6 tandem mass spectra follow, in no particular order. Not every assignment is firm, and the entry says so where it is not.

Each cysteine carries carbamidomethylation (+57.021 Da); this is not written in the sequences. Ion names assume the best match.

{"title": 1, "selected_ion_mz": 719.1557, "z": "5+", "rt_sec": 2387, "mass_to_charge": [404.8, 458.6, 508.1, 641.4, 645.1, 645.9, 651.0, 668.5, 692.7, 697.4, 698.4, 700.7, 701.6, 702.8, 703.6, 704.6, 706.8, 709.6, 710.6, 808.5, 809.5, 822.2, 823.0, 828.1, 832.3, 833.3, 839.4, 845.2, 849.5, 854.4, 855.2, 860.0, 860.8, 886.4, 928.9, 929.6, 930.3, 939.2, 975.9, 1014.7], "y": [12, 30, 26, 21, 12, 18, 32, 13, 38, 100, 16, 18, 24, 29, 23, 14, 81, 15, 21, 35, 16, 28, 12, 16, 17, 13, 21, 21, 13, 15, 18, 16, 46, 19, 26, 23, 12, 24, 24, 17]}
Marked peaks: y6 (808.5) | b17³⁺ (651.0) | b8²⁺ (458.6) | b9²⁺ (508.1) | y15²⁺ (939.2) | b9 or y25³⁺ (1014.7) | y6+i (809.5) | y20³⁺ (828.1) | y6²⁺ (404.8)
Candidate peptides:
1. [-17.0265]-QRPVSVHQVPHTQHTPHPGWLEHDPM[+15.9949]EIFR | 90%

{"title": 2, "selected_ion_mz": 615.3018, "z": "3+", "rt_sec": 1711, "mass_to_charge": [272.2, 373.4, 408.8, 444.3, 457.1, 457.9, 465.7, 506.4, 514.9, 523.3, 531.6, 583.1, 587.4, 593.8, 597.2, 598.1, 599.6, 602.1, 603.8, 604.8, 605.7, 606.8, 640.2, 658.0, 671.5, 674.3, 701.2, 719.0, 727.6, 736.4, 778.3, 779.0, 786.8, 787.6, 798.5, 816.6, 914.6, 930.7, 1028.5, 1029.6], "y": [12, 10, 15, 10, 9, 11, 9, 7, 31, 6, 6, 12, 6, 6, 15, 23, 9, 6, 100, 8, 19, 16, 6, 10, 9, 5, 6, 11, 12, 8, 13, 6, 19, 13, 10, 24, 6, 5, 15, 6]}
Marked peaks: b10²⁺ (514.9) | y8 (816.6) | b16²⁺ (786.8) | y8²⁺ (408.8) | b10 (1028.5) | b15-H2O²⁺ (727.6) | y2 (272.2) | b9²⁺ (457.9) | y8-H2O (798.5) | y4 (444.3) | y3 (373.4) | b7 (671.5) | y9²⁺ (465.7) | b15²⁺ (736.4) | b10+i (1029.6) | b9 (914.6) | y5 (531.6) | y11²⁺ (587.4) | y9 (930.7)
Candidate peptides:
1. TRGAADVNENPTSSATPR | 99%

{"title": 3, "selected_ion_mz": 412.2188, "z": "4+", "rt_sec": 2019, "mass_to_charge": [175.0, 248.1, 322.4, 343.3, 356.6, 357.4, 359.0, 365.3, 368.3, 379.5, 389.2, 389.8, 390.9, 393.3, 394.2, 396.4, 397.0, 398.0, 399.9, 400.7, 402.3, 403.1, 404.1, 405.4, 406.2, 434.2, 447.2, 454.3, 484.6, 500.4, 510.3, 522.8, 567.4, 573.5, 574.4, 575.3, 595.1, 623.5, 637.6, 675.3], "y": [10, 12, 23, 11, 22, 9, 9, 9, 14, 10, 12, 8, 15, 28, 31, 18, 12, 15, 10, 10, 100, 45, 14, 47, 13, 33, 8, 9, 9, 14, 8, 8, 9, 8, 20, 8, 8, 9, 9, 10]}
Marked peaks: nothing assigned
Candidate peptides: no peptide assigned

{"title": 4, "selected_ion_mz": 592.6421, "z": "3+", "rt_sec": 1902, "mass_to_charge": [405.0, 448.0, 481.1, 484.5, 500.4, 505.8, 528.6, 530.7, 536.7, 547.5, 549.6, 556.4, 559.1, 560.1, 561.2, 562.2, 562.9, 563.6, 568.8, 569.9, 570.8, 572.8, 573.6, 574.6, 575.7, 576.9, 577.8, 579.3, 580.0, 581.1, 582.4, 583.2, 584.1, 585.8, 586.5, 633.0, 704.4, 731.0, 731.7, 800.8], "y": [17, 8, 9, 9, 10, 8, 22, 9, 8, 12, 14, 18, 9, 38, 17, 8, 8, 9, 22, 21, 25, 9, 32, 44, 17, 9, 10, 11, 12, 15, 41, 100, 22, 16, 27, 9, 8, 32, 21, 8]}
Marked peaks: nothing assigned
Candidate peptides: none found

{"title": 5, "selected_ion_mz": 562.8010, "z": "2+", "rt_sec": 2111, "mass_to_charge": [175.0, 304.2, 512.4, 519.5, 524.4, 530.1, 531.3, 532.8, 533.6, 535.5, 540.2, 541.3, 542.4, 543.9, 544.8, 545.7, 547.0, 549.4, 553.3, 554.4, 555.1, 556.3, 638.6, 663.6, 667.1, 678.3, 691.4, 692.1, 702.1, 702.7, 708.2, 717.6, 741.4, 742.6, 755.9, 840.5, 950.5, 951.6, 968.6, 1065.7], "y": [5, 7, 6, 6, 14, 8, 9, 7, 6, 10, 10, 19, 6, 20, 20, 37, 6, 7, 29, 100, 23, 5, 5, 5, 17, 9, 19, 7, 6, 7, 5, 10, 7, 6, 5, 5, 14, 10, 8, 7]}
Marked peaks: b9 (950.5) | b9+i (951.6) | y9 (968.6) | y6 (741.4) | y2-H2O (304.2) | y7 (840.5) | y1 (175.0)
Candidate peptides:
1. RGAVGFNTFR | 80%

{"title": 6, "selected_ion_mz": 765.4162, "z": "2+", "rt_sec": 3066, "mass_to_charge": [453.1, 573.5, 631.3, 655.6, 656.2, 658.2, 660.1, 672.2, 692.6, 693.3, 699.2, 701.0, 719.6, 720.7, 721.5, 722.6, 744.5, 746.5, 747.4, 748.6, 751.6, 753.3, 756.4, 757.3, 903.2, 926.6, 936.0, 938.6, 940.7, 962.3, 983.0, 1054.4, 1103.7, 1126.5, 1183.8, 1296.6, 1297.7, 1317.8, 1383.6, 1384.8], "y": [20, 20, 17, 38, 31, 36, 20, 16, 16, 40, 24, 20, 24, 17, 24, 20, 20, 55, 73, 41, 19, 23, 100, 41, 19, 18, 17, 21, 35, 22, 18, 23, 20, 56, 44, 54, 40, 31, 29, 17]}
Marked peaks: p-H2O²⁺ (756.4) | b9 (1126.5) | b11 (1296.6) | b10 (1183.8) | b11+i (1297.7) | b8 (940.7) | y11 (1317.8) | b12 (1383.6) | y6 (753.3) | b5 (573.5) | b12+i (1384.8) | y10²⁺ (631.3)
Candidate peptides:
1. VIGFRFGYWGLSK | 98%

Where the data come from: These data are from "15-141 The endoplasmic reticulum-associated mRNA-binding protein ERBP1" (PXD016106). The sample was obtained from Trypanosoma brucei. The study characterises the Trypanosoma brucei ER-associated mRNA-binding protein ERBP1. Proteins co-purifying with TAP-tagged ERBP1 from bloodstream-form cells were identified by LC-MS in three independent experiments, with TAP-GFP cell lines as control. The sample: material: bloodstream-form cells, affinity-purified protein complexes; extract: tandem affinity purification eluate. Proteolysis was carried out with trypsin. How were the spectra acquired? On LTQ Orbitrap, using CID. MS2 resolution: low (0.5 m/z tolerance).